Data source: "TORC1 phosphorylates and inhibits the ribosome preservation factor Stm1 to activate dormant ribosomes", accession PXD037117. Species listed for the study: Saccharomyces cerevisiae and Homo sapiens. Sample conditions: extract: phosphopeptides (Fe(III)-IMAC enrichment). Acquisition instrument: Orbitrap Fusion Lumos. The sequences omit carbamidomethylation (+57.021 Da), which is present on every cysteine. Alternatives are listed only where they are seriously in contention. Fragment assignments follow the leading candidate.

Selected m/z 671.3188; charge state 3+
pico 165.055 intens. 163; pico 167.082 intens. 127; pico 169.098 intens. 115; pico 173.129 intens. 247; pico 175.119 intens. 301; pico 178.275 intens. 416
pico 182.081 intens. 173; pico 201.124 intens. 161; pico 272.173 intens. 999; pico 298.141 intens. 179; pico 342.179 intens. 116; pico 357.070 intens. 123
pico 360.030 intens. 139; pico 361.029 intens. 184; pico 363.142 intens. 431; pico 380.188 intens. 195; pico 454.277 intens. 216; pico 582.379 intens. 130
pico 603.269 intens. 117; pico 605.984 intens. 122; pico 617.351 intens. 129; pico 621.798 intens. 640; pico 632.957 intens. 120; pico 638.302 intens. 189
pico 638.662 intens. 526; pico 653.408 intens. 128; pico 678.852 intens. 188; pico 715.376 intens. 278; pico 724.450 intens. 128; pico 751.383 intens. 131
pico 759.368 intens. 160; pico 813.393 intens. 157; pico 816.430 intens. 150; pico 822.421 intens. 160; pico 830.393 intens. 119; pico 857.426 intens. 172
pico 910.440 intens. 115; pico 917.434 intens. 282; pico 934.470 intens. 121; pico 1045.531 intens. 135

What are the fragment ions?
175.12 (y1 +R) | 272.17 (y2 +P) | 751.38 (y6) | 822.42 (y7 +A) | 638.30 (y16(3+)) | 201.12 (b2 +VT) | 454.28 (y4-98) | 582.38 (y5-98) | 653.41 (y6-98) | 724.45 (y7-98) | 678.85 (y12-98(2+)) | 857.43 (y15-98(2+)) | 298.14 (b3-18) | 813.39 (b7-18) | 173.13 (a2) | 638.66 (precursor-98(3+))

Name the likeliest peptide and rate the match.
VTDNKCIACQAAKLS[+79.9663]PR
Est. probability: 99%